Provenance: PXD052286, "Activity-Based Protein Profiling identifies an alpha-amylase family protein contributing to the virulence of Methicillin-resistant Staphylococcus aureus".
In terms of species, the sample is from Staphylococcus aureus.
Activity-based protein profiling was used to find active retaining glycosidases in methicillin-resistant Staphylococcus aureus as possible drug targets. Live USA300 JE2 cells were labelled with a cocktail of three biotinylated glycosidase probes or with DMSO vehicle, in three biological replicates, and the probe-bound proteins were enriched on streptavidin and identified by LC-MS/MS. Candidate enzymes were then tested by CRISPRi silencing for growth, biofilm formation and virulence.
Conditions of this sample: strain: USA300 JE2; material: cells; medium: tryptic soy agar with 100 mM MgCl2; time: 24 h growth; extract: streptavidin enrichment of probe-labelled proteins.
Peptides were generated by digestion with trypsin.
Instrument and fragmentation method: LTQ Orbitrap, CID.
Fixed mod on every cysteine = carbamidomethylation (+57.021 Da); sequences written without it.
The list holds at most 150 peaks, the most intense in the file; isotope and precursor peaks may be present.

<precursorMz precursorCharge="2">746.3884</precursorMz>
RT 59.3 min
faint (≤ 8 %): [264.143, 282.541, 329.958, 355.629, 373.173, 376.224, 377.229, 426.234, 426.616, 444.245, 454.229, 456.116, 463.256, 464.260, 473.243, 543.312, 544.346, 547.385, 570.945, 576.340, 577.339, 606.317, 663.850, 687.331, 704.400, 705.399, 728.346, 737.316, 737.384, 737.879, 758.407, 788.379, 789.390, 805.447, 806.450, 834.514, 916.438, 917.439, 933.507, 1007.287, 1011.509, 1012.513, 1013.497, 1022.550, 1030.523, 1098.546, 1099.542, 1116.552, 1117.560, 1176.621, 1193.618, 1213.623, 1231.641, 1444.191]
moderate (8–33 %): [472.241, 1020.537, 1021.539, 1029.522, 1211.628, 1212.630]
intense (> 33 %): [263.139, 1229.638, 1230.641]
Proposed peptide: DLSGVSQTQISLPF (99%)
Calculated monoisotopic mass: 1490.7617 Da
Precursor mass error: +0.4 ppm
Cleavages seen: 10 of 13
Termini: one end was not made by the enzyme
Fragment ions:
263.139: y2
264.143: y2 M+1
373.173: b4
376.224: y3
377.229: y3 M+1
444.245: a5
454.229: b5-H2O
463.256: y4
464.260: y4 M+1
472.241: b5
473.243: b5 M+1
576.340: y5
577.339: y5 M+1
687.331: b7
704.400: y6
705.399: y6 M+1
737.384: precursor-H2O++
737.879: precursor-H2O++ M+1
788.379: b8
805.447: y7
806.450: y7 M+1
916.438: b9
917.439: b9 M+1
933.507: y8
1011.509: b10-H2O
1012.513: b10-H2O M+1
1020.537: y9
1021.539: y9 M+1
1022.550: y9 M+2
1029.522: b10
1030.523: b10 M+1
1098.546: b11-H2O
1099.542: b11-H2O M+1
1116.552: b11
1117.560: b11 M+1
1176.621: y11
1211.628: b12-H2O
1212.630: b12-H2O M+1
1213.623: b12-H2O M+2
1229.638: b12
1230.641: b12 M+1
1231.641: b12 M+2